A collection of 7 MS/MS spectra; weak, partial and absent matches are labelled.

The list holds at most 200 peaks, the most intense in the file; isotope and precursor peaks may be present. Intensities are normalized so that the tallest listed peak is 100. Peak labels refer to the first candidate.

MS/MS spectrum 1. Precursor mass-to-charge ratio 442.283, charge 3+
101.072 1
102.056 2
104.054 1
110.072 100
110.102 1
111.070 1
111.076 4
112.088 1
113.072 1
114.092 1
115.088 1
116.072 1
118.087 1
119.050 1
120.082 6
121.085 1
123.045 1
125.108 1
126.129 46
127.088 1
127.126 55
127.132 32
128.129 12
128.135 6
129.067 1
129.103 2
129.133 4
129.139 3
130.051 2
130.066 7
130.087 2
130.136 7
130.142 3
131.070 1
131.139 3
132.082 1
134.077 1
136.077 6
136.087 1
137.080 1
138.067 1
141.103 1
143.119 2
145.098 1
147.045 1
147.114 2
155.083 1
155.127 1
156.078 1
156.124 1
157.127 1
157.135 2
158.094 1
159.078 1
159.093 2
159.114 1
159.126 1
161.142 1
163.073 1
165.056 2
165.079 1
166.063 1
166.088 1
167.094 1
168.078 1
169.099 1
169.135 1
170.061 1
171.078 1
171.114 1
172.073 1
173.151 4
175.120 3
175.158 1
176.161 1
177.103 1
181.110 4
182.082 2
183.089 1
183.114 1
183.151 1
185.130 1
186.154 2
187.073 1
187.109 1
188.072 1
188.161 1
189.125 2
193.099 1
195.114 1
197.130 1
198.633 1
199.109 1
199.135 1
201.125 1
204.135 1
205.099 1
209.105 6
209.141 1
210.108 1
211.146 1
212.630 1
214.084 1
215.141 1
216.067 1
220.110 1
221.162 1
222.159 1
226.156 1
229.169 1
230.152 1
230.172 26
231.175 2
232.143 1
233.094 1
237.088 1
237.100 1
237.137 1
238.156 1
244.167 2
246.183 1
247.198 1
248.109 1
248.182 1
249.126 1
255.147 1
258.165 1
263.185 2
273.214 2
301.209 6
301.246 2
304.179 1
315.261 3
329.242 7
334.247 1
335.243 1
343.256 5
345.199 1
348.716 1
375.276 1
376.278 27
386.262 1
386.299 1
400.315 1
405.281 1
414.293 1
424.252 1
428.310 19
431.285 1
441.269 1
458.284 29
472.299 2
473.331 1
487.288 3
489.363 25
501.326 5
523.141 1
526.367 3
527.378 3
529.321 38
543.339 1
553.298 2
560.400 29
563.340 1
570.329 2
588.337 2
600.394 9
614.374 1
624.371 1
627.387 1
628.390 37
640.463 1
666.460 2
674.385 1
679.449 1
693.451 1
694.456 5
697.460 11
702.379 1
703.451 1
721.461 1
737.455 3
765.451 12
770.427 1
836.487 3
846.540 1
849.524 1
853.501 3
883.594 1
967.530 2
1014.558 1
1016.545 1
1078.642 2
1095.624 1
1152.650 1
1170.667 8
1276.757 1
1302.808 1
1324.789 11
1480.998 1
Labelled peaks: 376.278 [y1+ +K(tmt)]; 489.363 [y2+ +I]; 560.400 [y3+ +A]; 697.460 [y4+ +H]; 343.256 [b1+ +(tmt)-I]; 458.284 [b2+ +D]; 529.321 [b3+ +A]; 628.390 [b4+ +V]; 765.451 [b5+ +H]; 836.487 [b6+ +A]; 679.449 [y4-H2O+]; 315.261 [a1+]; 501.326 [a3+]; 600.394 [a4+]; 737.455 [a5+]; 143.119 [internal AV-CO]; 157.135 [internal AI-CO]; 159.078 [internal DA-CO]; 171.114 [internal AV]; 181.110 [internal HA-CO]; 185.130 [internal AI]; 187.073 [internal DA]; 209.105 [internal HA]; 209.141 [internal VH-CO]; 237.137 [internal VH]; 110.072 [Imm-H]; 230.172 [cleaved tag]; 126.129 [reporter ion]; 127.126 [reporter ion]; 127.132 [reporter ion]; 128.129 [reporter ion]; 128.135 [reporter ion]; 129.133 [reporter ion]; 129.139 [reporter ion]; 130.136 [reporter ion]; 130.142 [reporter ion]; 131.139 [reporter ion]; 111.076 [Imm-H isotope]; 210.108 [internal HA isotope]; 231.175 [cleaved tag isotope]
Likeliest peptide: (tmt)-IDAVHAIK(tmt) [99%]
Cleavage: one end was not made by the enzyme

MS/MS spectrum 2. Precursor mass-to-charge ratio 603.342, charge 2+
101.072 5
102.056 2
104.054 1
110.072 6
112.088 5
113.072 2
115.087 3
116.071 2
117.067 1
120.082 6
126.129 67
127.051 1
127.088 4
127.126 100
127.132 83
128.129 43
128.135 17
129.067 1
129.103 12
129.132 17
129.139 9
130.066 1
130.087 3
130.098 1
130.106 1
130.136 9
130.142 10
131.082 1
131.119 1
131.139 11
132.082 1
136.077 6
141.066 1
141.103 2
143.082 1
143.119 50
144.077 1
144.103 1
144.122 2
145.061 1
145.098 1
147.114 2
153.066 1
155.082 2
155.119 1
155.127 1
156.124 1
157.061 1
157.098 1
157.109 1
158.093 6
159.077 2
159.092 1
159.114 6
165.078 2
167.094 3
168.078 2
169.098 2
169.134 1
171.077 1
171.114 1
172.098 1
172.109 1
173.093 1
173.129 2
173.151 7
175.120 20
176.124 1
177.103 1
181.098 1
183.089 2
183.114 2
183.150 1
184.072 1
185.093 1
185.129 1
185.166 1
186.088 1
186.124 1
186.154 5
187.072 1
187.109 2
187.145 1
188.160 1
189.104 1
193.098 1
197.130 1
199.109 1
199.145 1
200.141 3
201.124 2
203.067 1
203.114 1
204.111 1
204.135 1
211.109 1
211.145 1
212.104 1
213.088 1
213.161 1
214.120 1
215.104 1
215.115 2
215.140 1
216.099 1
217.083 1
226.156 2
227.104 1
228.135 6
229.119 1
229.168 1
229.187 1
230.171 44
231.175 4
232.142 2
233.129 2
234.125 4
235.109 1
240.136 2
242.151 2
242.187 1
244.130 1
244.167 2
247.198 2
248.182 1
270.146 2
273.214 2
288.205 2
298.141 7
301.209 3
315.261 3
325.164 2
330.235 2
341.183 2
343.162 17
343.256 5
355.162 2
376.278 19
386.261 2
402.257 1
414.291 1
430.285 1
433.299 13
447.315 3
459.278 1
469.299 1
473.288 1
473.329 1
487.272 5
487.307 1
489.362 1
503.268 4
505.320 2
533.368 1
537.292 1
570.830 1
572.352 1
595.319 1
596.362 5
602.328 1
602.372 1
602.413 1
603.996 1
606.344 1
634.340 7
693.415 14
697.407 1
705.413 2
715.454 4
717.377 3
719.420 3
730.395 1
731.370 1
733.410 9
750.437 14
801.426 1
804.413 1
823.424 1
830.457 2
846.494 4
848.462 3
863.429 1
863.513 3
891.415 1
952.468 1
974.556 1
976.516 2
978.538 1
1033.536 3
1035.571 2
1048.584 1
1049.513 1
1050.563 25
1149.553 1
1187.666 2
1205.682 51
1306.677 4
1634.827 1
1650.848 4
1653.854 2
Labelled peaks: 175.120 [y1+ +R]; 232.142 [y2+ +G]; 473.288 [y4+ +LQ]; 572.352 [y5+ +V]; 719.420 [y6+ +F]; 848.462 [y7+ +E]; 487.272 [b2+ +(tmt)-QE]; 634.340 [b3+ +F]; 733.410 [b4+ +V]; 846.494 [b5+ +L]; 974.556 [b6+ +Q]; 157.109 [y1-H2O+]; 158.093 [y1-NH3+]; 215.115 [y2-NH3+]; 830.457 [y7-H2O+]; 330.235 [a1+]; 459.278 [a2+]; 606.344 [a3+]; 705.413 [a4+]; 1205.682 [precursor+]; 101.072 [Imm-Q]; 102.056 [Imm-E]; 112.088 [Imm-R-NH3]; 120.082 [Imm-F]; 230.171 [cleaved tag]; 126.129 [reporter ion]; 127.126 [reporter ion]; 127.132 [reporter ion]; 128.129 [reporter ion]; 128.135 [reporter ion]; 129.132 [reporter ion]; 129.139 [reporter ion]; 130.136 [reporter ion]; 130.142 [reporter ion]; 131.139 [reporter ion]; 176.124 [y1+ isotope]; 231.175 [cleaved tag isotope]
Likeliest peptide: (tmt)-QEFVLQGR [90%]
Cleavage: one end was not made by the enzyme

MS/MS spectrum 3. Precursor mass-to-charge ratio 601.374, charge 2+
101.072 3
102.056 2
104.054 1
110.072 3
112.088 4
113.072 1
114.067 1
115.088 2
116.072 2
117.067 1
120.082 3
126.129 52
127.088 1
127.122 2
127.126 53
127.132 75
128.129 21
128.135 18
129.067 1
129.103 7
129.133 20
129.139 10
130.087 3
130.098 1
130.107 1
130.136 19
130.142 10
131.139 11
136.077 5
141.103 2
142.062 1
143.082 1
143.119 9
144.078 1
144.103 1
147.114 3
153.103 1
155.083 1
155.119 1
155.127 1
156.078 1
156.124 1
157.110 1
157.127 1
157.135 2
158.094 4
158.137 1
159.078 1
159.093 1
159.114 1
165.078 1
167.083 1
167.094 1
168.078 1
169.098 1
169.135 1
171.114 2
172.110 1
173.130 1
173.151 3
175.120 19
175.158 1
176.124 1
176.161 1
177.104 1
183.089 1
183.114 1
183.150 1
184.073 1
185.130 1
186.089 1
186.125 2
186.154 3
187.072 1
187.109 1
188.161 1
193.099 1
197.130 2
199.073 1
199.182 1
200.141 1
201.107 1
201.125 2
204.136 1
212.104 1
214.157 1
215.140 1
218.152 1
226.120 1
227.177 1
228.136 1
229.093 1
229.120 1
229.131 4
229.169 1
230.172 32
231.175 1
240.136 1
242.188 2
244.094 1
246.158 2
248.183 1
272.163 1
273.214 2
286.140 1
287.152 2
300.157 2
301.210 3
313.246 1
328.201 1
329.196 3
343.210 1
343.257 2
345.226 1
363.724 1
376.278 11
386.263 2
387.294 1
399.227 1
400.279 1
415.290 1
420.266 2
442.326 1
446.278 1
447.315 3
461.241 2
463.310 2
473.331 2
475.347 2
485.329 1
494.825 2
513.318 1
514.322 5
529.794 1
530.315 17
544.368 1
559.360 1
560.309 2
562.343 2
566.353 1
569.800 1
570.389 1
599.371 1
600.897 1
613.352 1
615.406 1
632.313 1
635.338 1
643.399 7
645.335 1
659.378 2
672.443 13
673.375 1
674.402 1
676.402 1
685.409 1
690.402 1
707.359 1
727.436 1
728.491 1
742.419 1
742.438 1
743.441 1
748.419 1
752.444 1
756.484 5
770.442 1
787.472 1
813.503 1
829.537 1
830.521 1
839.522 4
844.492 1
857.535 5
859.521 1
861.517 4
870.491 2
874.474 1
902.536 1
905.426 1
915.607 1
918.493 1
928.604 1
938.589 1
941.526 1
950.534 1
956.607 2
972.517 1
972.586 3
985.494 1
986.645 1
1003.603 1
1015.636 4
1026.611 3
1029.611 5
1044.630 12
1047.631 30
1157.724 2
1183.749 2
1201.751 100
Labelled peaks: 175.120 [y1+ +R]; 246.158 [y2+ +A]; 345.226 [y3+ +V]; 446.278 [y4+ +T]; 559.360 [y5+ +L]; 672.443 [y6+ +I]; 787.472 [y7+ +D]; 844.492 [y8+ +G]; 415.290 [b2+ +K(tmt)G]; 530.315 [b3+ +D]; 643.399 [b4+ +I]; 756.484 [b5+ +L]; 857.535 [b6+ +T]; 956.607 [b7+ +V]; 514.322 [b8++ +A]; 157.110 [y1-H2O+]; 158.094 [y1-NH3+]; 229.131 [y2-NH3+]; 328.201 [y3-NH3+]; 770.442 [y7-NH3+]; 839.522 [b6-H2O+]; 420.266 [b6-H2O++]; 938.589 [b7-H2O+]; 387.294 [a2+]; 615.406 [a4+]; 728.491 [a5+]; 829.537 [a6+]; 928.604 [a7+]; 1201.751 [precursor+]; 272.163 [internal TVA]; 286.140 [internal GDI]; 399.227 [internal GDIL]; 112.088 [Imm-R-NH3]; 230.172 [cleaved tag]; 126.129 [reporter ion]; 127.122 [reporter ion]; 127.126 [reporter ion]; 127.132 [reporter ion]; 128.129 [reporter ion]; 128.135 [reporter ion]; 129.133 [reporter ion]; 129.139 [reporter ion]; 130.136 [reporter ion]; 130.142 [reporter ion]; 131.139 [reporter ion]; 176.124 [y1+ isotope]; 231.175 [cleaved tag isotope]
Likeliest peptide: K(tmt)GDILTVAR [60%]; else (tmt)-KGDILTVAR [20%]

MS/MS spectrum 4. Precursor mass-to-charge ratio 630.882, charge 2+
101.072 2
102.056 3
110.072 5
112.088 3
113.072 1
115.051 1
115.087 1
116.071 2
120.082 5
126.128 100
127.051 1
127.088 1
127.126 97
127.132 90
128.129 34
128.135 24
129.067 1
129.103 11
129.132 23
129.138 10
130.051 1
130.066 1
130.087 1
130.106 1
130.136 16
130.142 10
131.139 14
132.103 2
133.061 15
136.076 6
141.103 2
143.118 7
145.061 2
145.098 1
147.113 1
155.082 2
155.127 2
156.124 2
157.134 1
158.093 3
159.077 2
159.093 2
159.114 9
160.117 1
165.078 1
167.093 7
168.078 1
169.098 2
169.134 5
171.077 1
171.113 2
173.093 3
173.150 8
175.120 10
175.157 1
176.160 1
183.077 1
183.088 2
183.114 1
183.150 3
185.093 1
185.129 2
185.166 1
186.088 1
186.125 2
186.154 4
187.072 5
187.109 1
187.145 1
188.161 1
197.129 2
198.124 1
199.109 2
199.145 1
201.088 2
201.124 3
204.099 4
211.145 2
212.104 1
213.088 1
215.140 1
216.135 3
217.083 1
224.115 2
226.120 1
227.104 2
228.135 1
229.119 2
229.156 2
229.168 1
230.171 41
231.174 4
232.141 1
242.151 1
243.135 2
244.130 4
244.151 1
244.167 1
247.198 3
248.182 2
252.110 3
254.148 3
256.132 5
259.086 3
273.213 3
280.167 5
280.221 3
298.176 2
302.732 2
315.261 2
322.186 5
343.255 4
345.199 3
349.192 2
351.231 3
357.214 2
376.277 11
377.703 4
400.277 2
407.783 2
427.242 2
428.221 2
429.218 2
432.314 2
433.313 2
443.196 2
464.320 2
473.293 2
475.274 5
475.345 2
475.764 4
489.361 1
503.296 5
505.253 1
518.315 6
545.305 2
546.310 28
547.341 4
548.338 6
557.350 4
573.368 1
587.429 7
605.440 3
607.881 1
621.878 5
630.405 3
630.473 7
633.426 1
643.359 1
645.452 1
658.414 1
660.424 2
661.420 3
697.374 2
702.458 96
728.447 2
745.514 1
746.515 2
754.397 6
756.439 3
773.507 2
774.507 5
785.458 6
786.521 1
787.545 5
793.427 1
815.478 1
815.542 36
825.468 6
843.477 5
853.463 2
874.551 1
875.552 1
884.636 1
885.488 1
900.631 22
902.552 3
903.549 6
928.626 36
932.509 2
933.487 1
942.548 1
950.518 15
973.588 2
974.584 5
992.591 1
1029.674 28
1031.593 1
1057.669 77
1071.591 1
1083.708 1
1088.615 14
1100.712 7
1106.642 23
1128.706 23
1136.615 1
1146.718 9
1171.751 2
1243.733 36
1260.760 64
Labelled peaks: 133.061 [y1+ +N]; 204.099 [y2+ +A]; 587.429 [b1+ +(tmt)-K(tmt)]; 702.458 [b2+ +D]; 815.542 [b3+ +L]; 928.626 [b4+ +L]; 1057.669 [b5+ +E]; 1128.706 [b6+ +A]; 115.051 [y1-H2O+]; 186.088 [y2-H2O+]; 187.072 [y2-NH3+]; 787.545 [a3+]; 900.631 [a4+]; 1029.674 [a5+]; 1100.712 [a6+]; 621.878 [precursor-H2O++]; 1260.760 [precursor+]; 102.056 [Imm-E]; 230.171 [cleaved tag]; 126.128 [reporter ion]; 127.126 [reporter ion]; 127.132 [reporter ion]; 128.129 [reporter ion]; 128.135 [reporter ion]; 129.132 [reporter ion]; 129.138 [reporter ion]; 130.136 [reporter ion]; 130.142 [reporter ion]; 131.139 [reporter ion]; 231.174 [cleaved tag isotope]
Likeliest peptide: (tmt)-K(tmt)DLLEAN [95%]
Cleavage: one end was not made by the enzyme

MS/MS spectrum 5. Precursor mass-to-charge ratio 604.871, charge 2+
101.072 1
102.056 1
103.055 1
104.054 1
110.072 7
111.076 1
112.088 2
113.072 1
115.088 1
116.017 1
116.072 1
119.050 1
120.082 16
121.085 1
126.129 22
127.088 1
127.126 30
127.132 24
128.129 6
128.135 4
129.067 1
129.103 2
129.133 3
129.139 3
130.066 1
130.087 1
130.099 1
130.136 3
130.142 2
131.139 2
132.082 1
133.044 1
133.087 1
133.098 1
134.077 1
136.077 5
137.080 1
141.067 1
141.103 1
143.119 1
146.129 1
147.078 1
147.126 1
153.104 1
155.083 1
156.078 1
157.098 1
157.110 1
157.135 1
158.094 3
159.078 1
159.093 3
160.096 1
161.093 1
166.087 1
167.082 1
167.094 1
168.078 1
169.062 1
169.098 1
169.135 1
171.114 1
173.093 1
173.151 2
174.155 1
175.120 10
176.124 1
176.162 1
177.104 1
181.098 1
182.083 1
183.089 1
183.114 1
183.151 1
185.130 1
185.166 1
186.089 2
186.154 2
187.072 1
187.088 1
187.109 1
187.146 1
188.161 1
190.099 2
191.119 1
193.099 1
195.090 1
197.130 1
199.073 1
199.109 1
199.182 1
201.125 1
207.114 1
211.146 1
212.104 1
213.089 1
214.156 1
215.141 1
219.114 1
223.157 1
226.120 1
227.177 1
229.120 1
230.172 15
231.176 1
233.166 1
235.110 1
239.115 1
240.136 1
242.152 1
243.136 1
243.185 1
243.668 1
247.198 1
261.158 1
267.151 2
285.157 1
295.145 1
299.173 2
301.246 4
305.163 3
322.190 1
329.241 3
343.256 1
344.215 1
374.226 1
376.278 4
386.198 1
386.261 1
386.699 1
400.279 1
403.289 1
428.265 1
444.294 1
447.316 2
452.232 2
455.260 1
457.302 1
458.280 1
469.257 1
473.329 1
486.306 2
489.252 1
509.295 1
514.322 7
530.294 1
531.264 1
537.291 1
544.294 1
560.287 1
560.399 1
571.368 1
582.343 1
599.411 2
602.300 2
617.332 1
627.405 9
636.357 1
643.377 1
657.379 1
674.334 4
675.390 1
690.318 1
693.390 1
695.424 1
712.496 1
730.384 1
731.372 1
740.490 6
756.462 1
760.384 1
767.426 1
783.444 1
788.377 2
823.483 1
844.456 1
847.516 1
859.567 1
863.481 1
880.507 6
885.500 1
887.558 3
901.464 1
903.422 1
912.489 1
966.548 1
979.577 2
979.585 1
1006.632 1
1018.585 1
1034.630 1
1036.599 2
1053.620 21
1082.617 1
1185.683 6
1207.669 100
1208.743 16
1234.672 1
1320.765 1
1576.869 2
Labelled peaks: 175.120 [y1+ +R]; 322.190 [y2+ +F]; 469.257 [y3+ +F]; 582.343 [y4+ +I]; 695.424 [y5+ +L]; 823.483 [y6+ +Q]; 880.507 [y7+ +G]; 329.241 [b1+ +(tmt)-V]; 386.261 [b2+ +G]; 514.322 [b3+ +Q]; 627.405 [b4+ +L]; 740.490 [b5+ +I]; 887.558 [b6+ +F]; 1034.630 [b7+ +F]; 157.110 [y1-H2O+]; 158.094 [y1-NH3+]; 305.163 [y2-NH3+]; 452.232 [y3-NH3+]; 863.481 [y7-NH3+]; 301.246 [a1+]; 599.411 [a4+]; 712.496 [a5+]; 859.567 [a6+]; 1006.632 [a7+]; 1208.743 [precursor+]; 299.173 [internal GQL]; 101.072 [Imm-Q]; 112.088 [Imm-R-NH3]; 120.082 [Imm-F]; 230.172 [cleaved tag]; 126.129 [reporter ion]; 127.126 [reporter ion]; 127.132 [reporter ion]; 128.129 [reporter ion]; 128.135 [reporter ion]; 129.133 [reporter ion]; 129.139 [reporter ion]; 130.136 [reporter ion]; 130.142 [reporter ion]; 131.139 [reporter ion]; 121.085 [Imm-F isotope]; 176.124 [y1+ isotope]; 231.176 [cleaved tag isotope]
Likeliest peptide: (tmt)-VGQLIFFR [99%]
Cleavage: one end was not made by the enzyme

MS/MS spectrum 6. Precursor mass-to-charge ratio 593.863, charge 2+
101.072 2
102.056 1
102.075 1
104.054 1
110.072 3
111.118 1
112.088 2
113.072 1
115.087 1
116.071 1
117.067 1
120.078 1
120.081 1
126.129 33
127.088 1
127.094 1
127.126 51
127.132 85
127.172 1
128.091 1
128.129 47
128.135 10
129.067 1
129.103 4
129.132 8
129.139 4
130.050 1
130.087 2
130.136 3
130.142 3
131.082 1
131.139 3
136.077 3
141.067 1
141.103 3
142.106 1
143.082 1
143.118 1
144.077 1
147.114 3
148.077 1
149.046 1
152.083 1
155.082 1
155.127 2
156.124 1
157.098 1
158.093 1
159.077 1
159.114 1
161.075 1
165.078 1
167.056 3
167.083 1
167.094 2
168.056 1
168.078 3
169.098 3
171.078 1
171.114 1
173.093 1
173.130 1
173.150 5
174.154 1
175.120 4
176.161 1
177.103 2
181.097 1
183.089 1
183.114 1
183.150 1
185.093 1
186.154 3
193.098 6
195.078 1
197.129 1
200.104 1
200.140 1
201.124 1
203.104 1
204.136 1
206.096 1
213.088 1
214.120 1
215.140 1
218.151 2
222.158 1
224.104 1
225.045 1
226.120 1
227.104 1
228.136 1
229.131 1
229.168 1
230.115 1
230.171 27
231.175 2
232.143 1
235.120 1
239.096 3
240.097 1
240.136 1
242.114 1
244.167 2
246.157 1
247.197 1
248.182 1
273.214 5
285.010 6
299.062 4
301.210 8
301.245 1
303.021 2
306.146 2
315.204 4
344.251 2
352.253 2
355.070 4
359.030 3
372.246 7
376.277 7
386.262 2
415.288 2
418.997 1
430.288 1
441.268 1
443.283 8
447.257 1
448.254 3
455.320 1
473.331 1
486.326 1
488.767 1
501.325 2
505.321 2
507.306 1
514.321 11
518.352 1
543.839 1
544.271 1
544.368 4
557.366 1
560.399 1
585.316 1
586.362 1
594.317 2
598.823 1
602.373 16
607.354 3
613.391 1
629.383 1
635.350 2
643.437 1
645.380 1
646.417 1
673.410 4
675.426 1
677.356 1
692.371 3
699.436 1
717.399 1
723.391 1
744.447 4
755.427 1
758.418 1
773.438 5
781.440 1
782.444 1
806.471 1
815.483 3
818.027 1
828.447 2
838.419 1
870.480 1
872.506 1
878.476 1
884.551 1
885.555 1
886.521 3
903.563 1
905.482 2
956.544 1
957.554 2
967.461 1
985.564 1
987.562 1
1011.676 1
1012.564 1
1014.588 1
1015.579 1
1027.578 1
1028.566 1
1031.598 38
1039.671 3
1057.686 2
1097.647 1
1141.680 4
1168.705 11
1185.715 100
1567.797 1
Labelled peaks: 505.321 [y2+ +K(tmt)E]; 602.373 [y3+ +P]; 673.410 [y4+ +A]; 744.447 [y5+ +A]; 815.483 [y6+ +A]; 886.521 [y7+ +A]; 301.210 [b1+ +(tmt)-A]; 372.246 [b2+ +A]; 443.283 [b3+ +A]; 514.321 [b4+ +A]; 1039.671 [b7+ +APK(tmt)]; 130.050 [y1-H2O+]; 273.214 [a1+]; 344.251 [a2+]; 415.288 [a3+]; 486.326 [a4+]; 1011.676 [a7+]; 102.056 [Imm-E]; 230.171 [cleaved tag]; 126.129 [reporter ion]; 127.126 [reporter ion]; 127.132 [reporter ion]; 128.129 [reporter ion]; 128.135 [reporter ion]; 129.132 [reporter ion]; 129.139 [reporter ion]; 130.136 [reporter ion]; 130.142 [reporter ion]; 131.139 [reporter ion]; 231.175 [cleaved tag isotope]
Likeliest peptide: (tmt)-AAAAAPK(tmt)E [99%]
Cleavage: one end was not made by the enzyme

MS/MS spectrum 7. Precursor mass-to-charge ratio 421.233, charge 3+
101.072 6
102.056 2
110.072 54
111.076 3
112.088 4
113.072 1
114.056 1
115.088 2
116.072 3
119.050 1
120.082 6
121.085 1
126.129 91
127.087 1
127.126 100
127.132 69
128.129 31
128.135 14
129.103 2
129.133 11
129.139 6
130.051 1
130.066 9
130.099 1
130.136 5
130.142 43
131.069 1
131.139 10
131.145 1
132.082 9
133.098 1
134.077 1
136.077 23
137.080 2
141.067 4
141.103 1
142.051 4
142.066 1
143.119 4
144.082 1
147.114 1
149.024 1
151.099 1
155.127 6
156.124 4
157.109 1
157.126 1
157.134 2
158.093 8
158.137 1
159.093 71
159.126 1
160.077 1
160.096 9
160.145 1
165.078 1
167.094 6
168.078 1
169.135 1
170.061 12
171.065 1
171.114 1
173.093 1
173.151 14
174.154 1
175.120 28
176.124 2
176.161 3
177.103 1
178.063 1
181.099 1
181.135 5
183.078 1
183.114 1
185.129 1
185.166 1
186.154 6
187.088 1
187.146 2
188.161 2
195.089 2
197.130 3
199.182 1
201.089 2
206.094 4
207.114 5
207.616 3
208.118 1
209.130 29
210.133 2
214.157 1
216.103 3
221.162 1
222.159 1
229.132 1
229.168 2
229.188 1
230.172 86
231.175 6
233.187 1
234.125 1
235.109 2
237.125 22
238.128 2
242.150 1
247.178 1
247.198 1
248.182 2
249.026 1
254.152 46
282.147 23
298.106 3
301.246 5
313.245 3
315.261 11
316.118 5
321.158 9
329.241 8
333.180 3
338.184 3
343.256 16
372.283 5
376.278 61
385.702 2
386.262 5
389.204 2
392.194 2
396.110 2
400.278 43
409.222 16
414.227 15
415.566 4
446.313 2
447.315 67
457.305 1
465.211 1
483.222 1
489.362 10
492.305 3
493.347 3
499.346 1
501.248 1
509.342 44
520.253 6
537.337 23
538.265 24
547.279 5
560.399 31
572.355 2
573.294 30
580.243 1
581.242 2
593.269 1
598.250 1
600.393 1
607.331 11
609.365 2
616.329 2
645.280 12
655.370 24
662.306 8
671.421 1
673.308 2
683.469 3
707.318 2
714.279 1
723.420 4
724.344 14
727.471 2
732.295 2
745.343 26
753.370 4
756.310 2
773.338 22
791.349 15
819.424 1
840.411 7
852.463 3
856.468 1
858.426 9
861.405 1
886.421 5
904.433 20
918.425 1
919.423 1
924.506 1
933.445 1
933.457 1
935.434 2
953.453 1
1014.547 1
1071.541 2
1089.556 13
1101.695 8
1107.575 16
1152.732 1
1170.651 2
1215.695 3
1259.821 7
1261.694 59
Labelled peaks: 175.120 [y1+ +R]; 338.184 [y2+ +Y]; 409.222 [y3+ +A]; 538.265 [y4+ +E]; 724.344 [y5+ +W]; 861.405 [y6+ +H]; 918.425 [y7+ +G]; 343.256 [b1+ +(tmt)-L]; 400.278 [b2+ +G]; 537.337 [b3+ +H]; 723.420 [b4+ +W]; 852.463 [b5+ +E]; 157.109 [y1-H2O+]; 158.093 [y1-NH3+]; 321.158 [y2-NH3+]; 392.194 [y3-NH3+]; 520.253 [y4-H2O+]; 707.318 [y5-NH3+]; 315.261 [a1+]; 372.283 [a2+]; 509.342 [a3+]; 102.056 [Imm-E]; 110.072 [Imm-H]; 112.088 [Imm-R-NH3]; 136.077 [Imm-Y]; 159.093 [Imm-W]; 230.172 [cleaved tag]; 126.129 [reporter ion]; 127.126 [reporter ion]; 127.132 [reporter ion]; 128.129 [reporter ion]; 128.135 [reporter ion]; 129.133 [reporter ion]; 129.139 [reporter ion]; 130.136 [reporter ion]; 130.142 [reporter ion]; 131.139 [reporter ion]; 131.145 [reporter ion]; 111.076 [Imm-H isotope]; 137.080 [Imm-Y isotope]; 160.096 [Imm-W isotope]; 176.124 [y1+ isotope]; 231.175 [cleaved tag isotope]; 919.423 [y7+ isotope]
Likeliest peptide: (tmt)-LGHWEAYR via the M+1 peak [90%]

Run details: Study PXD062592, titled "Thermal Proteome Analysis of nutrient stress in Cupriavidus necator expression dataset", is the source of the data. The biological source of the sample is Cupriavidus necator H16. The peptides come from proteins digested with trypsin. Data were collected on Q Exactive. Where isotope peaks gave a fragment's charge, it was converted to its singly charged m/z.